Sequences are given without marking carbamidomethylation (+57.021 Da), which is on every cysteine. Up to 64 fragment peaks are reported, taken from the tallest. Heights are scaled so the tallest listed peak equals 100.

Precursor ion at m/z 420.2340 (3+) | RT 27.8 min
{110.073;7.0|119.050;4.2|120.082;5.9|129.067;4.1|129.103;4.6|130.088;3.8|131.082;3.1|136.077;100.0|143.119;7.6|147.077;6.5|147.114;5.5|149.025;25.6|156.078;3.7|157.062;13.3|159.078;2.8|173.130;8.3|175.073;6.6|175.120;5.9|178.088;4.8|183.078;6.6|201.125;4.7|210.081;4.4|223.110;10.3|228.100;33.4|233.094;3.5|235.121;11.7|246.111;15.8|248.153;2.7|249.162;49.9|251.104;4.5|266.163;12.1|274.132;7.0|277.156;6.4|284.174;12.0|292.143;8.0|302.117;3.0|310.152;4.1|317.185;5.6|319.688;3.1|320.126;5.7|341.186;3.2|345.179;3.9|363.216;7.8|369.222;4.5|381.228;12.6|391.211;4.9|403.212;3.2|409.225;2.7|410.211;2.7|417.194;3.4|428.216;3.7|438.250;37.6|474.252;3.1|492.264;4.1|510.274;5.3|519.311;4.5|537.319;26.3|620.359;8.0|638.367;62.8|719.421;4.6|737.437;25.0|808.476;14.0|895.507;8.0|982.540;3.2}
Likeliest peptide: LYSSAVTVGPHK
Chance of being right: 99%
PTMs: none | Chemical formula: C57H91N15O17 | Bond coverage: 10 of 11 | Observed mass: 1257.680 Da | Order not shown by the fragments: L1-Y2
Peak annotations:
136.077  imm. Y
638.367  y6
249.162  a2
438.250  y4
228.100  int SSA-H2O
537.319  y5
737.437  y7
246.111  int SSA
808.476  y8
157.062  int SS-H2O
381.228  y3
266.163  y2-H2O
284.174  y2
235.121  int PH
223.110  int YS-CO
173.130  int VT-CO
895.507  y9
620.359  y6-H2O
292.143  int GPH
363.216  y3-H2O
110.073  imm. H
175.073  int SS
147.077  int SS-CO
277.156  b2
147.114  y1
391.211  int VGPH
201.125  int VT
719.421  y7-H2O
129.103  y1-H2O
251.104  int YS
369.222  y7^2
345.179  int SSAV
130.088  y1-NH3
233.094  int YS-H2O
982.540  y10
319.688  y6^2
131.082  int SA-CO
159.078  int SA

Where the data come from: Source organism: Homo sapiens. Fragmentation | HCD.